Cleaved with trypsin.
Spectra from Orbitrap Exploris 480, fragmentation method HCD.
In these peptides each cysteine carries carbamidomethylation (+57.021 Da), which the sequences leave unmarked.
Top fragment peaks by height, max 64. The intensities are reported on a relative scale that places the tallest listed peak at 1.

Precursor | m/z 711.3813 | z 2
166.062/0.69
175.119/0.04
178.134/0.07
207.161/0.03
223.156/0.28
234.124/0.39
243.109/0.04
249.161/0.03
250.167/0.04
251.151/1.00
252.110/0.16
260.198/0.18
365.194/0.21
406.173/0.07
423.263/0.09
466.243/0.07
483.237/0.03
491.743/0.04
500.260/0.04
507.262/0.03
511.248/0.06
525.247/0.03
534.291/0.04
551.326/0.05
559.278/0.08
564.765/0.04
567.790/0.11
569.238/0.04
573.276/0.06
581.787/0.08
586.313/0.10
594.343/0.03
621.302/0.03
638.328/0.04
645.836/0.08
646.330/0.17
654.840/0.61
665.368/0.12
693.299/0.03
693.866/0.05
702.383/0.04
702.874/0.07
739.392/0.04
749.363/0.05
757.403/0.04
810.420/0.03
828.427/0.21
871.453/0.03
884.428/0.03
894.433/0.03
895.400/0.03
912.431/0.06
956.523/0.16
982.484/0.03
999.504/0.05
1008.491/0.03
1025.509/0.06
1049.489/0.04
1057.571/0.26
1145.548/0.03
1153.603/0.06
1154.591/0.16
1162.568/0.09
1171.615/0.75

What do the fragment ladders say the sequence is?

Precursor (2+) at m/z 711.3813: neutral mass 1420.748 Da.

Reading the y ions from the C-terminus, with water plus a proton (19.018) as the start:
y2 260.198: +241.180 = a mass that would fit K + L/I
y3 423.263: +163.065 = Y
y4 551.326: +128.063 = Q
y5 665.368: +114.042 = N
y6 828.427: +163.059 = Y
y7 956.523: +128.096 = K
y8 1057.571: +101.048 = T
y9 1171.615: +114.044 = N
Step from the last y ion to MH+: 250.14 = a mass that would fit H + L/I

Beginning at a proton (1.007), read the b ions from the N-terminus:
b2 251.151: +250.144 = a mass that would fit H + L/I
b3 365.194: +114.043 = N
b4 466.243: +101.049 = T
b5 594.343: +128.100 = K
b6 757.403: +163.060 = Y
b7 871.453: +114.050 = N
b8 999.504: +128.051 = Q
b9 1162.568: +163.064 = Y
Spacing between the final b ion and MH+ minus water: 241.18 = a mass that would fit K + L/I

Result: <gap 250.144>NTKYNQY<gap 241.180>, incomplete where a mass is shown.

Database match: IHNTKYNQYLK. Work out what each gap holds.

- IH: calculated 250.143, observed 250.144
- LK: calculated 241.179, observed 241.180
Whole peptide: calculated 1420.746 Da, measured 1420.748.

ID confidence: 0.99
Peak annotations: 251.15 (b(2)), 1171.62 (y(9)), 654.84 (y(10)++), 223.16 (a(2)), 1057.57 (y(8)), 828.43 (y(6)), 365.19 (b(3)), 260.20 (y(2)), 646.33 (y(10)-NH3++), 252.11 (int(HN)), 1154.59 (y(9)-NH3), 956.52 (y(7)), 665.37 (y(5)), 586.31 (y(9)++), 423.26 (y(3)), 1162.57 (b(9)), 581.79 (b(9)++), 645.84 (y(10)-H2O++), 702.87 (p-NH3++), 466.24 (b(4)), 406.17 (int(YNQ)), 573.28 (b(9)-NH3++), 1153.60 (y(9)-H2O), 999.50 (b(8)), 551.33 (y(4)), 500.26 (b(8)++), 534.29 (y(4)-NH3), 243.11 (int(NQ)), 491.74 (b(8)-NH3++), 739.39 (b(6)-H2O), 757.40 (b(6)), 638.33 (b(10)++), 569.24 (int(YNQY)), 702.38 (p-H2O++), 1145.55 (b(9)-NH3), 871.45 (b(7)), 507.26 (int(NTKY)), 982.48 (b(8)-NH3), 594.34 (b(5))